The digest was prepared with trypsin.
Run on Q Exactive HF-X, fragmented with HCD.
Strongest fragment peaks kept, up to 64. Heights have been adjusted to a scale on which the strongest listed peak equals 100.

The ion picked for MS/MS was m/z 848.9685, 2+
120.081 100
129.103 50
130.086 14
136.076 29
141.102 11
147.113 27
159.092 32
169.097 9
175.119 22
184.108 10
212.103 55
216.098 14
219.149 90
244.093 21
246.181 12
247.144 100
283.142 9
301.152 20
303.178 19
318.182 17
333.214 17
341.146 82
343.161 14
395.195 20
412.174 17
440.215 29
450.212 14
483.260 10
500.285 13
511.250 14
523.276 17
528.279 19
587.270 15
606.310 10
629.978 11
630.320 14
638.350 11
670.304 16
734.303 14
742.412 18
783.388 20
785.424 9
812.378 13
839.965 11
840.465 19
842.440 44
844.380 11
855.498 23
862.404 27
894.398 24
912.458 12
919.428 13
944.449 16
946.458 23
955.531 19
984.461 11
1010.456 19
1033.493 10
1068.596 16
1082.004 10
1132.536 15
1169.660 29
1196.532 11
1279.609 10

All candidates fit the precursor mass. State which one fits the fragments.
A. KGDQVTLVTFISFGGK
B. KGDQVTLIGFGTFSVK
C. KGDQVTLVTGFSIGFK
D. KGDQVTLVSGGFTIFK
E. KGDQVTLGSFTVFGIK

Answer: B (KGDQVTLIGFGTFSVK).

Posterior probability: 99%
Fragment assignments: 147.113 -> y1 | 246.181 -> y2 | 333.214 -> y3 | 638.350 -> y6 | 785.424 -> y7 | 842.440 -> y8 | 955.531 -> y9 | 1068.596 -> y10 | 1169.660 -> y11 | 301.152 -> b3 | 528.279 -> b5 | 742.412 -> b7 | 855.498 -> b8 | 129.103 -> y1-18 | 130.086 -> y1-17 | 169.097 -> b2-17 | 283.142 -> b3-18 | 511.250 -> b5-17 | 500.285 -> a5 | 839.965 -> p-18^2 | 840.465 -> p-17^2 | 343.161 -> DQV internal | 120.081 -> immonium F
Likely interfering peptide: VFAPNEVTGASQFWYLM[Oxidation]HQM[Oxidation]R (3+), giving 175.119 -> y1 | 247.144 -> b2 | 318.182 -> b3 | 450.212 -> y3 | 587.270 -> y4 | 1010.456 -> y7 | 1196.532 -> y8